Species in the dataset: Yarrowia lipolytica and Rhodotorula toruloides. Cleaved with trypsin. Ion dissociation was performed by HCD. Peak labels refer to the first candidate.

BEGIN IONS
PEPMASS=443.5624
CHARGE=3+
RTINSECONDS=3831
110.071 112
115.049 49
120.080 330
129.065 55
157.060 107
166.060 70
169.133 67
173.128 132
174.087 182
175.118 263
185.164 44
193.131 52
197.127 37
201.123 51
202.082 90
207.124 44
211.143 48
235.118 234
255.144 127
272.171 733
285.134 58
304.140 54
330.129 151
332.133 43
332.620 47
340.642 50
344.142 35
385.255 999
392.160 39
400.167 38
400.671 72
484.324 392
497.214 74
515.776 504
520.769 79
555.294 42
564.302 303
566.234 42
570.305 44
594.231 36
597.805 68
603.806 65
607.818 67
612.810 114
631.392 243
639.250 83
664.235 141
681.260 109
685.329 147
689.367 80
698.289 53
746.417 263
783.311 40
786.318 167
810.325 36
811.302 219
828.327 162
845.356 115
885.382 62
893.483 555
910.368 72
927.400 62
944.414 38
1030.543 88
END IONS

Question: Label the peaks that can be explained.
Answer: y1 (175.118) | y2 (272.171) | y3 (385.255) | y3++ (193.131) | y4 (484.324) | y5 (631.392) | y6 (746.417) | y7 (893.483) | y8 (1030.543) | y8++ (515.776) | y9++ (564.302) | y10++ (607.818) | b2 (202.082) | b6 (698.289) | b7 (845.356) | y2-NH3 (255.144) | y9-H2O++ (555.294) | b5-NH3 (566.234) | b6-NH3 (681.260) | b6-H2O++ (340.642) | b7-NH3 (828.327) | b8-NH3 (927.400) | a2 (174.087) | internal PH-CO (207.124) | internal LP (211.143) | internal PH (235.118) | internal HF (285.134) | internal PHFD (497.214) | immonium H (110.071) | immonium F (120.080)

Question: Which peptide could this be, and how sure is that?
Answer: NSPHFDFVLPR (confidence 99%)

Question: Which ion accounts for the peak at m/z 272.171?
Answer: The peak at m/z 272.171 is assigned to y2, which represents the last 2 residues (PR), charge 1+.